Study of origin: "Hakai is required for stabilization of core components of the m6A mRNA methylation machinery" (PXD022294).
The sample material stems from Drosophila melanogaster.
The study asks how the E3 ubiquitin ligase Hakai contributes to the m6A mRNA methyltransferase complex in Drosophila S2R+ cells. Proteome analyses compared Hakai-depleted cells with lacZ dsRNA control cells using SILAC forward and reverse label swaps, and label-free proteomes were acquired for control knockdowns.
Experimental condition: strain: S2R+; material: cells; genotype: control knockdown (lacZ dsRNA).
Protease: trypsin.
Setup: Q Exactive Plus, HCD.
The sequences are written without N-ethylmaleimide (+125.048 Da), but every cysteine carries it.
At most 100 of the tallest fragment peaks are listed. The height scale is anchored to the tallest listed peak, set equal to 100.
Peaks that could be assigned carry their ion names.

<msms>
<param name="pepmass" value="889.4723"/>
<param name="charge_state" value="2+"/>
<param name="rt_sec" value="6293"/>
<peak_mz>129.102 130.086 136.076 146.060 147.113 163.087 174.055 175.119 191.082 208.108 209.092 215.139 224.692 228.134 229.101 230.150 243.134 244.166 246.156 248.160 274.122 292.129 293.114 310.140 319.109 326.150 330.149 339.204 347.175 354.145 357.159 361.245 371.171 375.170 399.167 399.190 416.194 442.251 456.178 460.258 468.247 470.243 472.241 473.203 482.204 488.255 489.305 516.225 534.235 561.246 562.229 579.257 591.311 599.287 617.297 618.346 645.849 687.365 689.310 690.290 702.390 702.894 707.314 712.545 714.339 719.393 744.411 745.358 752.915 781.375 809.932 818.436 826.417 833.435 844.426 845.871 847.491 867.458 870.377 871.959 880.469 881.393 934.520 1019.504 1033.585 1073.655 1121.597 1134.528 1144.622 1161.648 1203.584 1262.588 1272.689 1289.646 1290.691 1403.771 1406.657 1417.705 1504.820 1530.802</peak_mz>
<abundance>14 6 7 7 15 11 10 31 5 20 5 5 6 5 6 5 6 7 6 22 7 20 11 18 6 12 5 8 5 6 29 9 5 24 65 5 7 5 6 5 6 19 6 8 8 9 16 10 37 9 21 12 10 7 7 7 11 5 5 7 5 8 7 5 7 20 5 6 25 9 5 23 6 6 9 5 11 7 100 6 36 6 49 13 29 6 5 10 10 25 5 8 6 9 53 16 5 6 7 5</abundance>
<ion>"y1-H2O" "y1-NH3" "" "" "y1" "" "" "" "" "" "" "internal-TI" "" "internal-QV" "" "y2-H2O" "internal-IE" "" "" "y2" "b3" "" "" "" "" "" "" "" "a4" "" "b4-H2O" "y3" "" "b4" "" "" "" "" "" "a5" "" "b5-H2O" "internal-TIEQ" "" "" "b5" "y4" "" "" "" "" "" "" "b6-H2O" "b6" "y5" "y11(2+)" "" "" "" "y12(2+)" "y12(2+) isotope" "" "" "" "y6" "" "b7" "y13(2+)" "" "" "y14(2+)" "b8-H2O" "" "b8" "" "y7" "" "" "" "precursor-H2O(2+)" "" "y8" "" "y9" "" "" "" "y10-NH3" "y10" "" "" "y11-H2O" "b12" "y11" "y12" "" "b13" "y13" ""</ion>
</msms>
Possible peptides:
  AAMTIEQVSKTEQLTK, secure
Modifications: none | Chemical formula: C75H132N20O27S | Calculated mass: 1776.9292 Da | Precursor error: +0.5 ppm | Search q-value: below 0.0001 | Measured neutral mass: 1776.930 Da | Order not fixed by the main ion series: none